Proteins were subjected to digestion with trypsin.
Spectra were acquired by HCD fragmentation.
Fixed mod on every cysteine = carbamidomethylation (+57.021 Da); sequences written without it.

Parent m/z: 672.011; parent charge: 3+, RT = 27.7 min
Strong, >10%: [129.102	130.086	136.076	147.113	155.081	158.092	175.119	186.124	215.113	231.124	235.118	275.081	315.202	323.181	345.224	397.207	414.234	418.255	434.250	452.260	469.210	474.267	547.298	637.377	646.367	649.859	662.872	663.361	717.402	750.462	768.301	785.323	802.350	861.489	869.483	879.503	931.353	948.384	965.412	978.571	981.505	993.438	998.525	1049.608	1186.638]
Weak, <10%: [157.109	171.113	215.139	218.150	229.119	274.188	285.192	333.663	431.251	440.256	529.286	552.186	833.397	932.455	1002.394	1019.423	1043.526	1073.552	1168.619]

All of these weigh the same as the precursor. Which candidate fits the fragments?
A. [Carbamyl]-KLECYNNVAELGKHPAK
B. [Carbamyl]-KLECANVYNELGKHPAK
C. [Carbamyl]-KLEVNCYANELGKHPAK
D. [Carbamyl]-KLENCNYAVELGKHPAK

D, namely [Carbamyl]-KLENCNYAVELGKHPAK.

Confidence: 0.99
Interpreted peaks: 129.102 y1-H2O | 136.076 immonium Y | 315.202 y3 | 637.377 y6 | 750.462 y7 | 978.571 y9 | 879.503 y8 | 802.350 b6 | 452.260 y4 | 147.113 y1 | 434.250 y4-H2O | 785.323 b6-NH3 | 1049.608 y10 | 130.086 y1-NH3 | 948.384 b7-NH3 | 965.412 b7 | 235.118 int(HP) | 861.489 y8-H2O | 186.124 int(GK) | 275.081 int(NC) | 323.181 int(GKH) | 397.207 b3-NH3 | 414.234 b3 | 229.119 int(VE) | 552.186 int(NCNY) | 431.251 y8-H2O++ | 1019.423 b8-NH3 | 218.150 y2 | 171.113 int(AV) | 285.192 b2 | 440.256 y8++
Apparently also in the isolation window: RIQQLTEEIGR (2+, m/z 671.88): 175.119 y1 | 345.224 y3 | 474.267 y4 | 869.483 b7 | 998.525 b8 | 1073.552 y9 | 1186.638 y10